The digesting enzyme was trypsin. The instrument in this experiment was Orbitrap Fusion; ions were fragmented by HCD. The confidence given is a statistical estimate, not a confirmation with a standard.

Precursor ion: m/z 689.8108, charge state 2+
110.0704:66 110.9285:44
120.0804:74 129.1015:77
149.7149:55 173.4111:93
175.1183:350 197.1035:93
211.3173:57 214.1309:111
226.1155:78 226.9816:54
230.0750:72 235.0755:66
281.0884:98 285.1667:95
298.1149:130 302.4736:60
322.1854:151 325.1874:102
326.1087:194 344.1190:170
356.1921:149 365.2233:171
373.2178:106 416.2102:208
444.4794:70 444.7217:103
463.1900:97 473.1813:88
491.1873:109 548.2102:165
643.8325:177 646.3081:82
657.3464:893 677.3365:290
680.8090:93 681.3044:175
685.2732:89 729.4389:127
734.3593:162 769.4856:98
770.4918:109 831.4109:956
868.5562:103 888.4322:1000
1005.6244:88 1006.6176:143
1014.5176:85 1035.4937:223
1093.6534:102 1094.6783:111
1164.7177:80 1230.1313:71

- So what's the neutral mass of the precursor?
  The neutral mass is 1377.607 Da, from (m/z − 1.00728) × 2.

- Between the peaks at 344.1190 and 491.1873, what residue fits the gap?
  The observed gap, 147.0683, agrees with the residue mass of phenylalanine (F), 147.0684.

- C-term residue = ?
  Arginine (R).

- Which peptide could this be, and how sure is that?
  GGGGN[+0.9840]FGPGPGSNFR
Probability correct: 0.85

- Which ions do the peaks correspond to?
  imm(F) = 120.0804, y(1) = 175.1183, internal GGN[+0.9840] = 230.0750, y(2) = 322.1854, b(5)-18 = 326.1087, b(5) = 344.1190, y(8)^2 = 416.2102, y(9)^2 = 444.7217, a(6) = 463.1900, b(6)-18 = 473.1813, b(6) = 491.1873, b(7) = 548.2102, y(6) = 677.3365, p-18^2 = 680.8090, p-17^2 = 681.3044, y(7) = 734.3593, y(8) = 831.4109, y(9) = 888.4322, y(10) = 1035.4937

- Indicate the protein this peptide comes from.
  Heterogeneous nuclear ribonucleoproteins A2/B1 (HNRNPA2B1, P22626), residues 214 to 228.